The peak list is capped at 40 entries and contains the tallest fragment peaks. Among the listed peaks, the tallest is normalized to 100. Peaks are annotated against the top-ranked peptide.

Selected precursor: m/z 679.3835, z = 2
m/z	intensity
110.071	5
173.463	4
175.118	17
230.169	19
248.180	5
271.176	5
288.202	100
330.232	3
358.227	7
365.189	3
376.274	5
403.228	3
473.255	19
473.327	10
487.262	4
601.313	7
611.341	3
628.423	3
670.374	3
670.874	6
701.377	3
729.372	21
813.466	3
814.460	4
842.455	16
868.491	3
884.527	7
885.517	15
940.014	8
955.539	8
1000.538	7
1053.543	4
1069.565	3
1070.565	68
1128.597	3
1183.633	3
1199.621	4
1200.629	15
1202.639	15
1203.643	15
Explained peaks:
175.12 → y1 +R
288.20 → y2 +L
403.23 → y3 +D
885.52 → y7
1000.54 → y8 +D
358.23 → b1 +(+229.16)-Q
473.26 → b2 +D
601.31 → b3 +Q
729.37 → b4 +Q
842.46 → b5 +I
955.54 → b6 +I
1070.57 → b7 +D
271.18 → y2-NH3
868.49 → y7-NH3
1053.54 → b7-NH3
330.23 → a1
701.38 → a4
814.46 → a5
670.37 → precursor-H2O++
670.87 → precursor-NH3++
230.17 → intact tag
Candidate peptides:
- (+229.16)-QDQQIIDLR [0.99]
Modified residues: a TMT 6/10/11-plex tag on the N-terminus; Molecular formula: C55[13C]4H101N16[15N]O19; Monoisotopic mass: 1356.7564 Da; Intensity explained: 74%; Bond coverage: 8 of 8; Order not shown by the fragments: none

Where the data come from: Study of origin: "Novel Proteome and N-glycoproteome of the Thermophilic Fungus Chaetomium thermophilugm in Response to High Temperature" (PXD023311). The biological material was derived from Thermochaetoides thermophila. The sample: strain: CGMCC 3.17990; material: mycelium; medium: CCM medium; time: 3 days growth; temperature: 30, 50 and 55 °C mixed in one TMT set; fraction: 11. Protease for the digest: trypsin. For these measurements the instrument was Q Exactive Plus and fragmentation was done by HCD.